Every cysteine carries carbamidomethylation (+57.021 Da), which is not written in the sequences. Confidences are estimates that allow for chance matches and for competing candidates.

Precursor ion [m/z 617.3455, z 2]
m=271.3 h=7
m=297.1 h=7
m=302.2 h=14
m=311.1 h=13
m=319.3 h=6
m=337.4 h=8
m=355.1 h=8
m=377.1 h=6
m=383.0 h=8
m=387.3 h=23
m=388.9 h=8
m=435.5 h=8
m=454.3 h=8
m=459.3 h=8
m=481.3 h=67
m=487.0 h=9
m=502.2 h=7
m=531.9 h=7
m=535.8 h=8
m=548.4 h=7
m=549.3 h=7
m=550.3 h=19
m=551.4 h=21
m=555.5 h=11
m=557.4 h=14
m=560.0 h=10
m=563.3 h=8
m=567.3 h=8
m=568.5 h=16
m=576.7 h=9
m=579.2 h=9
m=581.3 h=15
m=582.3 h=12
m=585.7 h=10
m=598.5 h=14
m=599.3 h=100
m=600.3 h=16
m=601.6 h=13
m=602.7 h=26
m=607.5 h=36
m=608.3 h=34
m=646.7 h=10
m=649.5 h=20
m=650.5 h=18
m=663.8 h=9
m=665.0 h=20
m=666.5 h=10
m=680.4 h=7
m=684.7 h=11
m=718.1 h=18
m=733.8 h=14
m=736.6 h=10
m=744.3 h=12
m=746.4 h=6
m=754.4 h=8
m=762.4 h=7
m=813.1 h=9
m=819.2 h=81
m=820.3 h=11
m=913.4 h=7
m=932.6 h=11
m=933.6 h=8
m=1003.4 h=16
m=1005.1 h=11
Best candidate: TEALGLVDIFR, probability 99%
Modified residues: none
Formula: C56H92N14O17
Precursor error: -0.0 ppm
Intensity explained: 22%
Cleavages seen: 6 of 10
Identified fragments: 819.2 is y7, 387.3 is a4, 649.5 is y5, 550.3 is y4, 302.2 is b3, 820.3 is y7 M+1, 932.6 is y8, 666.5 is b7-H2O, 454.3 is b5-H2O, 762.4 is y6, 502.2 is y9 2+

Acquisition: The sample material stems from Ceratopteris richardii. Recorded for this sample: run type: fraction series; material: frond extract; extract: native extract, size exclusion chromatography. Cleaved with trypsin. The instrument used was Orbitrap Fusion. Expect fragment mass errors of up to 0.5 m/z.